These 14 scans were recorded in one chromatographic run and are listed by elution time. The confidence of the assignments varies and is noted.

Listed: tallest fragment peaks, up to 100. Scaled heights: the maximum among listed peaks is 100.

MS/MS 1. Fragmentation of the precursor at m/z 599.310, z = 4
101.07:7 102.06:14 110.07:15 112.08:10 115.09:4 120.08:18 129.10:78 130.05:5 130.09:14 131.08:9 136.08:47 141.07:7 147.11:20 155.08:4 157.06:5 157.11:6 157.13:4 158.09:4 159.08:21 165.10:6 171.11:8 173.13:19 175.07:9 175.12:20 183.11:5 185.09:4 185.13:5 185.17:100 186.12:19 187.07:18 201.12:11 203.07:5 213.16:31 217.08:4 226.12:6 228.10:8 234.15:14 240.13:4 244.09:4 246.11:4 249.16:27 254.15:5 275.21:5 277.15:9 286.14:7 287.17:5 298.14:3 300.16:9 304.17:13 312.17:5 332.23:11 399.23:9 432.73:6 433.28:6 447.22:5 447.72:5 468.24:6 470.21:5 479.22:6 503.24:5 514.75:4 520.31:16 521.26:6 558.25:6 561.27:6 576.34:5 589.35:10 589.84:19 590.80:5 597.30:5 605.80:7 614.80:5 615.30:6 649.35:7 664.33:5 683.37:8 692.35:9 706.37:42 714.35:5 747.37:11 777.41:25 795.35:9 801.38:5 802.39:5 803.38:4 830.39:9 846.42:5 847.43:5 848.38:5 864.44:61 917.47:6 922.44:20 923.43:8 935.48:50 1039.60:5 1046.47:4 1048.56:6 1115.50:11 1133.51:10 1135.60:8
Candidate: VLGEVGKQDSSSASLASAGESTGKK via the M+1 peak
Probability: 90%
Labelled peaks:
185.17	a2
129.10	y1-H2O
864.44	y9
935.48	y10
706.37	y7
213.16	b2
777.41	y8
147.11	y1
520.31	y5
130.09	y1-NH3
102.06	imm. E
332.23	y3
300.16	int LGE
399.23	b4
1135.60	y12
228.10	int SSA-H2O
101.07	imm. Q
286.14	int GEV
649.35	y6
433.28	y4
917.47	y10-H2O
432.73	y9++
468.24	y10++
1048.56	y11
664.33	b14-H2O++
275.21	y2
287.17	int TGK
246.11	int SSA

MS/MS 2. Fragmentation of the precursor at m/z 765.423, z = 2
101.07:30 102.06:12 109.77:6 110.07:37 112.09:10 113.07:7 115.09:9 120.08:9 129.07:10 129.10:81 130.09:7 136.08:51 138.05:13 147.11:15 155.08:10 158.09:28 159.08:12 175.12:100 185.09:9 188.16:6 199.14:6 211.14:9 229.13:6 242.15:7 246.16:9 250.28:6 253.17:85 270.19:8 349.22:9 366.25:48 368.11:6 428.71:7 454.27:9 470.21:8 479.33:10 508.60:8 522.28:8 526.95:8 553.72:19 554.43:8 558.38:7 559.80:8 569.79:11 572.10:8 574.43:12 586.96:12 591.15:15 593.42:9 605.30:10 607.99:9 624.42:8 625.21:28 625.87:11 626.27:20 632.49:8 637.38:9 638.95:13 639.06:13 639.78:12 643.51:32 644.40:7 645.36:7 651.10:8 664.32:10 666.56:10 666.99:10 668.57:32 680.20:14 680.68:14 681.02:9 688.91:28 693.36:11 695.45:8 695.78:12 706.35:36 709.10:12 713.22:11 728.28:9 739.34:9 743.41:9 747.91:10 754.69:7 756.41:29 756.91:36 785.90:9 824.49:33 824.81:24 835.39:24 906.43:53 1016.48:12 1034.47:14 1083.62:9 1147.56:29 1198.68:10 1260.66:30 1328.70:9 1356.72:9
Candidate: LRLLQAETASNSAR
Probability: 99%
Labelled peaks:
175.12	y1
253.17	b2-NH3
906.43	y9
366.25	b3-NH3
756.91	p-NH3++
706.35	y7
824.49	b7
101.07	imm. Q
1260.66	y12
756.41	p-H2O++
1147.56	y11
158.09	y1-NH3
835.39	y8
1034.47	y10
1016.48	y10-H2O
102.06	imm. E
112.09	imm. R-NH3
479.33	b4-NH3
605.30	y6
246.16	y2
454.27	b8-H2O++
1083.62	b10
695.45	b6
624.42	b5
270.19	b2
229.13	y2-NH3

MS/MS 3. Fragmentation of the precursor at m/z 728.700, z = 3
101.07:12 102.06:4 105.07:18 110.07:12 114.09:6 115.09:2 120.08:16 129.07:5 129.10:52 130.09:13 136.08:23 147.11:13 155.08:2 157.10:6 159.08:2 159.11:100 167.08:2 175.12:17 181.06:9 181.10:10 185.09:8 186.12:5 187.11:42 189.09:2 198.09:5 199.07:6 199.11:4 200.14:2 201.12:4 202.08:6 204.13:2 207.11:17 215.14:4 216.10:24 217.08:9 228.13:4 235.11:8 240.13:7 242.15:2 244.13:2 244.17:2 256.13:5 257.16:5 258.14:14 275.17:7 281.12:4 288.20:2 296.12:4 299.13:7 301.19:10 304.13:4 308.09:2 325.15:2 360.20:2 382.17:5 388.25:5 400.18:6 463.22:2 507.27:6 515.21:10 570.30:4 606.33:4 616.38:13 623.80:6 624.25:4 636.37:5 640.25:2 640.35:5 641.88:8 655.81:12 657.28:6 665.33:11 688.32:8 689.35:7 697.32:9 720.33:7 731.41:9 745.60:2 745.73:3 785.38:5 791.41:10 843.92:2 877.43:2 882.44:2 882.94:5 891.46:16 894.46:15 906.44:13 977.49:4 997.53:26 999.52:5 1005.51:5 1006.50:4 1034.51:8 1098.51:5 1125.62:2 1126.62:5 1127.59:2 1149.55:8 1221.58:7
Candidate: SVSQ[Deamidated]PSNTDAAKPTYTFLQK
Probability: 85%
Labelled peaks:
159.11	a2
129.10	y1-H2O
187.11	b2
997.53	y8
136.08	imm. Y
891.46	y16++
120.08	imm. F
258.14	y2-NH3
130.09	y1-NH3
147.11	y1
101.07	imm. Q
515.21	int PSNTD
275.17	y2
299.13	int PSN
400.18	int PSNT
257.16	y2-H2O
388.25	y3
882.94	y16-NH3++
256.13	b3-H2O
636.37	y5
281.12	int PSN-H2O
463.22	int PTYT

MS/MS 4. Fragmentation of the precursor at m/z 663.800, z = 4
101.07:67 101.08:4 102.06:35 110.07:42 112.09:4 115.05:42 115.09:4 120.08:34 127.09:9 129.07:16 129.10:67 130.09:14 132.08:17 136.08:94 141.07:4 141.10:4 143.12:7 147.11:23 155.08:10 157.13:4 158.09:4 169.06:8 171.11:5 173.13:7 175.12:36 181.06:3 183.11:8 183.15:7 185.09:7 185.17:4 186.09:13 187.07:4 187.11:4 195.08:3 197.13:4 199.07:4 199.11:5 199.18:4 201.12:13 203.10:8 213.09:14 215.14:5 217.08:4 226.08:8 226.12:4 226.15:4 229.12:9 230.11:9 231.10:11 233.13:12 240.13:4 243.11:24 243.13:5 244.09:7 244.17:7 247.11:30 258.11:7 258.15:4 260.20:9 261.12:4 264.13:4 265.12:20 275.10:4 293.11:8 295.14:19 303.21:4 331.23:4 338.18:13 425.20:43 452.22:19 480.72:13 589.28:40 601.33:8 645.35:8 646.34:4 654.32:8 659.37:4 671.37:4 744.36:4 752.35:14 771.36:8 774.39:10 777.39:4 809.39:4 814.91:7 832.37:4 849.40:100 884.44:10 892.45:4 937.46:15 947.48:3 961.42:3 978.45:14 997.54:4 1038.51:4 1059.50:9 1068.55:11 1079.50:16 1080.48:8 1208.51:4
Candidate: GGQYEN[Deamidated]FRVQYTETEPYHNYR
Probability: 50%
Competing matches: GGQYENFRVQ[Deamidated]YTETEPYHNYR, probability 35%; GGQ[Deamidated]YENFRVQYTETEPYHNYR, probability 10%
Labelled peaks under the best match:
849.40	y6
136.08	imm. Y
101.07	imm. Q
425.20	y6++
110.07	imm. H
115.05	b2
589.28	y4
175.12	y1
102.06	imm. E
120.08	imm. F
247.11	int YT-H2O
243.11	b3
265.12	int YT
295.14	y4++
452.22	y3
1079.50	y8
978.45	y7
752.35	y5
213.09	int TE-H2O
186.09	int GQ
338.18	y2
480.72	y7-H2O++
233.13	int PY-CO
231.10	int TE
1059.50	y16++
203.10	int TE-CO
226.08	b3-NH3
293.11	int YE
1208.51	y9
275.10	int YE-H2O
832.37	y6-NH3
261.12	int PY
112.09	imm. R-NH3
158.09	y1-NH3
961.42	y7-NH3

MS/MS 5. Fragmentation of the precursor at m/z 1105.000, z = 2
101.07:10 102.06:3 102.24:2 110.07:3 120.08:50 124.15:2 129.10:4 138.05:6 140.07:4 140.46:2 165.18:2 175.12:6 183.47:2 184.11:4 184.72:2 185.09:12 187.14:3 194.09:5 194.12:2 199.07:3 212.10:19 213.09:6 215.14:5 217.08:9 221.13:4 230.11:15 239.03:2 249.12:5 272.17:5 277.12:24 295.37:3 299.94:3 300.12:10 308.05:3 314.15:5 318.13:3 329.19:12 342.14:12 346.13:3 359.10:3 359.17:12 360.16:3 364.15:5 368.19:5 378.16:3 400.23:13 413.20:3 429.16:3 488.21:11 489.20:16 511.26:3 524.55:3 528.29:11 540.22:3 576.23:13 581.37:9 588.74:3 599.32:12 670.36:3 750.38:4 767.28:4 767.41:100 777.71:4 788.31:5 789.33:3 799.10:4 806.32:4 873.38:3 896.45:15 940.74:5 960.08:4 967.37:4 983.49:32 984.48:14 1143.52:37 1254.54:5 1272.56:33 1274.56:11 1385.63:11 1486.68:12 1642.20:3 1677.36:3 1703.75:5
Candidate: QTFESETLEC[Carbamidomethyl]SEPAAQAGPR via the M+1 peak
Probability: 90%
Labelled peaks:
767.41	y8
120.08	imm. F
1143.52	y11
1272.56	y12
983.49	y10
277.12	int FE
212.10	b2-H2O
489.20	b4-NH3
230.11	b2
896.45	y9
400.23	y4
576.23	b5-NH3
599.32	y6
359.17	b3-H2O
1486.68	y14
329.19	y3
1385.63	y13
488.21	b4-H2O
528.29	y5
101.07	a1
300.12	int SET-H2O
217.08	int ES
175.12	y1
213.09	b2-NH3
1254.54	y12-H2O
364.15	int FES
368.19	int PAAQ
249.12	int TF
272.17	y2
215.14	int TL
750.38	y8-NH3
806.32	b7-NH3
221.13	int TF-CO
670.36	y7
318.13	int SET
360.16	b3-NH3
511.26	y5-NH3
199.07	int ES-H2O
187.14	int TL-CO
102.06	imm. E
378.16	int TFE

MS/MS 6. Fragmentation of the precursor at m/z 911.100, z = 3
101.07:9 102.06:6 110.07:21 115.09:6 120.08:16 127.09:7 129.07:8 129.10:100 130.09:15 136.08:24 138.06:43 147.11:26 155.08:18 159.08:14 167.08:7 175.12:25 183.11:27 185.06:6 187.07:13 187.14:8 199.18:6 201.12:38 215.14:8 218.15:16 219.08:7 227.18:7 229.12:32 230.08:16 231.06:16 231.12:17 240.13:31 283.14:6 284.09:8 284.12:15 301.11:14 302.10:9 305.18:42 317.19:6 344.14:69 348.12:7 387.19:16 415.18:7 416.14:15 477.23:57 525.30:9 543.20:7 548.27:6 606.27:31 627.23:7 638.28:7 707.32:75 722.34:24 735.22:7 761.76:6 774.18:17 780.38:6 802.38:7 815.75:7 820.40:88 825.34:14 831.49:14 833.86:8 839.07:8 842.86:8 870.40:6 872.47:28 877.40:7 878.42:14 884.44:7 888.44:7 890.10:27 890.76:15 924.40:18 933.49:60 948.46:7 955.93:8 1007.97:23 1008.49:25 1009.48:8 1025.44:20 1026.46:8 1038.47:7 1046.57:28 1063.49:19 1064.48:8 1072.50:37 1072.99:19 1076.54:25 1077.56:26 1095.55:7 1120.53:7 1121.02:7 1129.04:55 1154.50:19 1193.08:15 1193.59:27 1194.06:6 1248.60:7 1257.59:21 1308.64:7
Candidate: LDDANDAGGKHSLEC[Carbamidomethyl]TLILTEGDSAK via the M+1 peak
Probability: 90%
Labelled peaks:
129.10	y1-H2O
820.40	y8
707.32	y7
344.14	b3
933.49	y9
477.23	y5
305.18	y3
201.12	a2
229.12	b2
606.27	y6
1046.57	y10
147.11	y1
1008.49	y19++
110.07	imm. H
218.15	y2
387.19	a4
416.14	int DDAN
130.09	y1-NH3
878.42	y16-H2O++
301.11	int DAN
302.10	int DDA
955.93	b18++
842.86	b16++
833.86	b16-H2O++
802.38	y8-H2O
415.18	b4
627.23	b6-NH3
102.06	imm. E

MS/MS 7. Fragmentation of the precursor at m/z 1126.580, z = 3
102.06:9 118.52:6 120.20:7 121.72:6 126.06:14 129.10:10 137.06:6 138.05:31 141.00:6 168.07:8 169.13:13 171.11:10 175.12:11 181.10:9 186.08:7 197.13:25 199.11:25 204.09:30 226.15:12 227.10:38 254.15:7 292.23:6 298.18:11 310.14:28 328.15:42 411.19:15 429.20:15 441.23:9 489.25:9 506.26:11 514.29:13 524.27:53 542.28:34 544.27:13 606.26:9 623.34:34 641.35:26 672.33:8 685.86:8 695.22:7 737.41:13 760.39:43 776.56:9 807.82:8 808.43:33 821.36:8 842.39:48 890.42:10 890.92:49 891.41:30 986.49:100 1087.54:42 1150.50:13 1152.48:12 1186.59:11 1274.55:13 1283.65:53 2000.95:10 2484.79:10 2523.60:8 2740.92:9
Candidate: TPETLVPTAPKLEPSTSTDQPVTPEPTSQATR via the M+1 peak
Probability: 90%
Labelled peaks:
986.49	y9
524.27	b5-H2O
1283.65	y12
760.39	y7
328.15	b3
1087.54	y10
227.10	int PE
623.34	b6-H2O
542.28	b5
310.14	b3-H2O
641.35	b6
199.11	b2
197.13	int VP
429.20	b4
411.19	b4-H2O
169.13	int VP-CO
514.29	a5
544.27	y10++
226.15	int PK
298.18	int VPT
1186.59	y11
175.12	y1
171.11	a2
441.23	int PETL
181.10	b2-H2O
102.06	imm. E

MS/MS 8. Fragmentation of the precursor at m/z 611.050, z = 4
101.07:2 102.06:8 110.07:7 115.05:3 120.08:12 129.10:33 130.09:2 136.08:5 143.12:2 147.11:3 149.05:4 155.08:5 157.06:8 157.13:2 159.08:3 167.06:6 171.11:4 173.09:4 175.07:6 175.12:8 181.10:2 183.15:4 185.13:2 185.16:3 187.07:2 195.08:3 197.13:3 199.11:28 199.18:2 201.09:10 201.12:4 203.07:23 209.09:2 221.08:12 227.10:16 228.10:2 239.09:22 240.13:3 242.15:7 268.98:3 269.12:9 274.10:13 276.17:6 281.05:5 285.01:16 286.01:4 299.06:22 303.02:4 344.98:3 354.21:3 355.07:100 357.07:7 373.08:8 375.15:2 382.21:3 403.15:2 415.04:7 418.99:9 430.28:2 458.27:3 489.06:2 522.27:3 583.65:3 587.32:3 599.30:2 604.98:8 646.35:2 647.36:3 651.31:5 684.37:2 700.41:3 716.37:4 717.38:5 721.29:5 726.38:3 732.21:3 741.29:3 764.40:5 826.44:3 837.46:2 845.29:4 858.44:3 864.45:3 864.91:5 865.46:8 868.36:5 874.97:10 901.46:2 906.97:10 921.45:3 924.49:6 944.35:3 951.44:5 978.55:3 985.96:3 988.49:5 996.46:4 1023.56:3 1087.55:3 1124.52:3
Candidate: SDAEPEPGNLSEKVSHLESM[Oxidation]LR
Probability: 90%
Labelled peaks:
203.07	b2
274.10	b3
874.97	y16-CH4SO++
906.97	y16++
175.12	y1
604.98	y16+++
102.06	imm. E
110.07	imm. H
175.07	a2
924.49	y8-CH4SO
764.40	y6
951.44	b18-H2O++
988.49	y8
651.31	y5
716.37	y12++
826.44	y15-CH4SO++
587.32	y5-CH4SO
522.27	y4
1023.56	y9-CH4SO
858.44	y15++
1087.55	y9
458.27	y4-CH4SO
403.15	b4
684.37	y12-CH4SO++
375.15	a4
837.46	y7-CH4SO
901.46	y7

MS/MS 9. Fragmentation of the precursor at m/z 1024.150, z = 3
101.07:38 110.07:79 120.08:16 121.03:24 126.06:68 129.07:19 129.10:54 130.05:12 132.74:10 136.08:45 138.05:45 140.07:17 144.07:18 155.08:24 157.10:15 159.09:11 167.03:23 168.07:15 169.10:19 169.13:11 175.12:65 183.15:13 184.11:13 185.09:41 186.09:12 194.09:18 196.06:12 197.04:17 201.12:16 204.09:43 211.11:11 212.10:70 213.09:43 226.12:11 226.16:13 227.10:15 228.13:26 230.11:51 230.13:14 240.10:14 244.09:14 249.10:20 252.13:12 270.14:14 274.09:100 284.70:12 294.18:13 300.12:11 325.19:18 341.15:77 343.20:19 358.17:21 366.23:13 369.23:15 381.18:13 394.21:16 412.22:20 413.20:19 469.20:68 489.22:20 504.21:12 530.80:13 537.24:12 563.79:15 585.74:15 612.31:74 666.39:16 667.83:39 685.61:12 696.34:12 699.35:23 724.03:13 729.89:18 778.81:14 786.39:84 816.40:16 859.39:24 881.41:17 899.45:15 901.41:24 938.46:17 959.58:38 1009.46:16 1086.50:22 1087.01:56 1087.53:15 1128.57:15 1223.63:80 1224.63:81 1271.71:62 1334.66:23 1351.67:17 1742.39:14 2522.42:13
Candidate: QTLSPDQQPTAWSYDQPPKDSPLGPC[Carbamidomethyl]R via the M+1 peak
Probability: 80%
Labelled peaks:
786.39	y7
1224.63	y11 13C
1223.63	y11
341.15	int PDQ
612.31	y11++
212.10	b2-H2O
469.20	int PDQQ
175.12	y1
1087.01	y19++ 13C
230.11	b2
136.08	imm. Y
213.09	b2-NH3
667.83	y12-NH3++
101.07	a1
901.41	y8
699.35	y6
1334.66	y12-NH3
1086.50	y19++
412.22	b4-H2O
489.22	y4
343.20	b3
413.20	b4-NH3
325.19	b3-H2O
1351.67	y12
881.41	b8-NH3
563.79	y10++
270.14	int PTA
504.21	int YDQP
252.13	int PTA-H2O
300.12	int SPD
159.09	imm. W

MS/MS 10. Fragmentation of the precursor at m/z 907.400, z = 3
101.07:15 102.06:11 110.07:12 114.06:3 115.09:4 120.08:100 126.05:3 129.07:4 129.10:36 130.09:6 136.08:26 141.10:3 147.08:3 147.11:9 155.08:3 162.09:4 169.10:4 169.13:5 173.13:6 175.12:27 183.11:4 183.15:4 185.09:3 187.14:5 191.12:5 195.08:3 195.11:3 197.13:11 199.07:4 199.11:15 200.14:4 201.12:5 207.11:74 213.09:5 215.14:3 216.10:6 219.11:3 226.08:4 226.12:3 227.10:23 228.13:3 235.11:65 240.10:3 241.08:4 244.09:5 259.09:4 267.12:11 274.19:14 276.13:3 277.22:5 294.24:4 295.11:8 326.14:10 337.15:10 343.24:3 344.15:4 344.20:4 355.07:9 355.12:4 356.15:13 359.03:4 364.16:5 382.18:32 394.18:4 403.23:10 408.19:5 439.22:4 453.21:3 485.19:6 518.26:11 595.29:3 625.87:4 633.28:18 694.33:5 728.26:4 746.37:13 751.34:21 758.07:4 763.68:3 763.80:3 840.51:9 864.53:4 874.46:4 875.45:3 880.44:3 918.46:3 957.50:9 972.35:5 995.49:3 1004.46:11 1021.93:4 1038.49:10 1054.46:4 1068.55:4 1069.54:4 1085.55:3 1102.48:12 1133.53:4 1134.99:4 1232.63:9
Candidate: SFFAPEEENEEDFQM[Oxidation]KIDDEVR
Probability: 90%
Labelled peaks:
120.08	imm. F
207.11	a2
235.11	b2
382.18	b3
175.12	y1
227.10	int PE
633.28	y5
101.07	imm. Q
199.11	int PE-CO
274.19	y2
746.37	y6
356.15	int PEE
1004.46	y8-NH3
518.26	y4
102.06	imm. E
403.23	y3
957.50	y8-CH4SO
1232.63	y10-CH4SO
216.10	int EN-CO
485.19	int PEEE
244.09	int EN
191.12	int FA-CO
364.16	b3-H2O
259.09	int EE
241.08	int EE-H2O
874.46	y7
226.08	int EN-H2O
344.15	int IDD
169.10	int AP
219.11	int FA
1085.55	y9-CH4SO
276.13	int FQ
453.21	b4
141.10	int AP-CO

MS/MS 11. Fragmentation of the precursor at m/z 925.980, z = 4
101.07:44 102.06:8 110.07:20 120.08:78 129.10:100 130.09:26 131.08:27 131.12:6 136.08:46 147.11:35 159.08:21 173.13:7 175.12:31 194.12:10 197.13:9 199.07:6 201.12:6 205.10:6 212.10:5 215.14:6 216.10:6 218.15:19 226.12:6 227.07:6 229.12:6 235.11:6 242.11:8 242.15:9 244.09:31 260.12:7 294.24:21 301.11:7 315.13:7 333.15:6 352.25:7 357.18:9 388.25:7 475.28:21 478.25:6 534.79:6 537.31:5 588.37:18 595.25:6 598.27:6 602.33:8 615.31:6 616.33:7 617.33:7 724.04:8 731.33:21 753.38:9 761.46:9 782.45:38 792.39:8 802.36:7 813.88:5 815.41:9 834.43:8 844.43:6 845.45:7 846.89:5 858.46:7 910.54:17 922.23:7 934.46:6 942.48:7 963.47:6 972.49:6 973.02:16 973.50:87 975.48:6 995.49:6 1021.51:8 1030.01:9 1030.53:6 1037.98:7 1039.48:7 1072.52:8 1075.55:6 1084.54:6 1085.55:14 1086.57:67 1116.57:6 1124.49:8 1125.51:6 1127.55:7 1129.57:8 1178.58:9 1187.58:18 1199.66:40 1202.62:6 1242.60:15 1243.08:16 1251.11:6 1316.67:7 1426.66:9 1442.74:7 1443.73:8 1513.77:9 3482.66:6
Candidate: SATVTRLEDLLQDAQDEKEQLNEYKGHLSGLAK via the M+1 peak
Probability: 85%
Labelled peaks:
129.10	y1-H2O
973.50	b9
1086.57	b10
136.08	imm. Y
101.07	imm. Q
1199.66	b11
782.45	y8
147.11	y1
244.09	int QD
131.08	a2
130.09	y1-NH3
159.08	b2
475.28	y5
110.07	imm. H
218.15	y2
588.37	y6
910.54	y9
1242.60	y22-NH3++
1085.55	y19-NH3++
1178.58	y21-NH3++
1030.01	y18++
753.38	y20+++
242.15	int LQ
357.18	int LQD
1513.77	b14
1021.51	y18-NH3++
242.11	b3-H2O
102.06	imm. E
1443.73	b13 13C
1129.57	y20++
1127.55	b20-NH3++
315.13	int QDA
616.33	b6
388.25	y4
858.46	b8
260.12	b3
1442.74	b13
201.12	y2-NH3
478.25	b9-H2O++
534.79	b10-H2O++
1251.11	y22++
934.46	b17-H2O++
216.10	int QD-CO
229.12	int DL
537.31	y10++

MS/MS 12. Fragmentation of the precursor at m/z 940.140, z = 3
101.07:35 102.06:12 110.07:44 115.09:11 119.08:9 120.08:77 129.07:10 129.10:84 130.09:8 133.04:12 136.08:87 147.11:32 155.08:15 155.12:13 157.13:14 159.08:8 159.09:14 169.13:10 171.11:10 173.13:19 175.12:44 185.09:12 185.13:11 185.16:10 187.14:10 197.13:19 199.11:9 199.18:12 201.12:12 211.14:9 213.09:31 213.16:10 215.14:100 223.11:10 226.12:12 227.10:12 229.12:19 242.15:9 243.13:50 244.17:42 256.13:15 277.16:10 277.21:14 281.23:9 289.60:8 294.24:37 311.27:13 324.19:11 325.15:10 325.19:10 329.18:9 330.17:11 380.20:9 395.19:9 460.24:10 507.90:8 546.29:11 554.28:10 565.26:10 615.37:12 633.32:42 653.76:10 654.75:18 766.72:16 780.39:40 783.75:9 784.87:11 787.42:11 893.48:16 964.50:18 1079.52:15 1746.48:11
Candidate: EIVETFANKSGQSALYDALFSSQSPK via the M+1 peak
Probability: 90%
Labelled peaks:
215.14	a2
136.08	imm. Y
129.10	y1-H2O
120.08	imm. F
243.13	b2
633.32	y6
244.17	y2
780.39	y7
101.07	imm. Q
147.11	y1
229.12	int VE
964.50	y9
893.48	y8
1079.52	y10
157.13	int AL-CO
102.06	a1
201.12	int VE-CO
185.09	int SP
324.19	b3-H2O
546.29	y5
185.13	int AL
330.17	int VET
213.16	int IV
277.16	int LY
554.28	b5-H2O
185.16	int IV-CO
159.08	int SA
130.09	y1-NH3

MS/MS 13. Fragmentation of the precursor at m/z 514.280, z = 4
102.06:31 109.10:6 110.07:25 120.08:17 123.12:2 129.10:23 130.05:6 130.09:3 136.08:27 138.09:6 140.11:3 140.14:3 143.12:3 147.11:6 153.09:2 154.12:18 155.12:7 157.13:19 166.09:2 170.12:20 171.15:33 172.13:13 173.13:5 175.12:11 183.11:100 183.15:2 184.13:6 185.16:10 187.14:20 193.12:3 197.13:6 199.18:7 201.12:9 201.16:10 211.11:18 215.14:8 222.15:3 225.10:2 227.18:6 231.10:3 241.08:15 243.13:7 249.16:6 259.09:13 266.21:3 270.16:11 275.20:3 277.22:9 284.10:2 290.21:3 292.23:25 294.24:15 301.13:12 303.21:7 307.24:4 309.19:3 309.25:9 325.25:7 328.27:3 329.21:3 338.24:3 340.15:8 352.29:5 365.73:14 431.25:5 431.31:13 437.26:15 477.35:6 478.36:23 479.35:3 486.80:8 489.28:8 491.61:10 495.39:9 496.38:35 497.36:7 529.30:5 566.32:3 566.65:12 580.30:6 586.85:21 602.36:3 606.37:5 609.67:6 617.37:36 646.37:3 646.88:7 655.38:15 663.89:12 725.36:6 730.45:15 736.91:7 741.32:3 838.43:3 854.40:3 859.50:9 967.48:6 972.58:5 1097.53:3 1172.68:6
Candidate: [Gln->pyro-Glu]-QVEELYHSLLELGEKRK
Probability: 99%
Labelled peaks:
183.11	a2
617.37	y5
102.06	imm. E
136.08	imm. Y
110.07	imm. H
129.10	y1-H2O
586.85	y10++
211.11	b2
730.45	y6
437.26	y11+++
655.38	y11++
365.73	y6++
431.31	y3
491.61	y12+++
859.50	y7
486.80	y8++
340.15	b3
303.21	y2
646.88	y11-NH3++
736.91	y12++
147.11	y1
1172.68	y10
529.30	y13+++
972.58	y8
309.19	y5++
646.37	y11-H2O++
130.09	y1-NH3

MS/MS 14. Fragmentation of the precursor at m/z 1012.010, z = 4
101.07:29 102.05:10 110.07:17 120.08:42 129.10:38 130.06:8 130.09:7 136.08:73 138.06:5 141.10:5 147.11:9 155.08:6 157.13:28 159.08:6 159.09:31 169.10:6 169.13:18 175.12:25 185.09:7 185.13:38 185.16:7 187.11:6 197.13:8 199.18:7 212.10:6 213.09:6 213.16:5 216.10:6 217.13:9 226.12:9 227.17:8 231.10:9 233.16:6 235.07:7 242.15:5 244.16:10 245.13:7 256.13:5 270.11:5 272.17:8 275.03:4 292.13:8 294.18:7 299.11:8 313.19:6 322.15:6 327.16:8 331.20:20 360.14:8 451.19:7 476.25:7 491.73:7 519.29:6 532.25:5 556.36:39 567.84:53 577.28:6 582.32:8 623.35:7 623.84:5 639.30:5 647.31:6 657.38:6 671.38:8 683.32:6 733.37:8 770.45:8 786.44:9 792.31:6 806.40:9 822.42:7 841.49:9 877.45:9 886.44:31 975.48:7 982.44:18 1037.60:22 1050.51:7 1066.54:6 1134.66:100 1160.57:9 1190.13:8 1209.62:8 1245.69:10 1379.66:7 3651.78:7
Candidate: LAEPQLREENDLGLFGYWQTEEYQPPVAVDGKVPR via the M+1 peak
Probability: 60%
Competing matches: LAEPQLREENDLGLFGYWQ[Deamidated]TEEYQPPVAVDGKVPR, probability 20%; LAEPQLREENDLGLFGYWQTEEYQ[Deamidated]PPVAVDGKVPR, probability 10%
Labelled peaks under the best match:
1134.66	y11
136.08	imm. Y
567.84	y11++
120.08	imm. F
556.36	y5
185.13	b2
159.09	imm. W
101.07	imm. Q
157.13	a2
175.12	y1
1037.60	y10
169.13	int PV-CO
102.05	imm. E
1245.69	y12-NH3
231.10	int TE
841.49	y8
226.12	int PQ
272.17	y2
671.38	y6
197.13	int PV
292.13	int YQ
770.45	y7
733.37	b13++
360.14	int TEE
294.18	int PPV
623.35	y12-NH3++
1066.54	b9
213.09	int TE-H2O
242.15	int QL
639.30	b11-H2O++

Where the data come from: Source organism: Homo sapiens. Sample conditions: material: peripheral blood mononuclear cells; treatment: inflammatory stimulation plus dexamethasone; extract: nuclear proteins; method: Q Exactive LC-MS/MS. The digesting enzyme was trypsin. Fragmentation mode: HCD.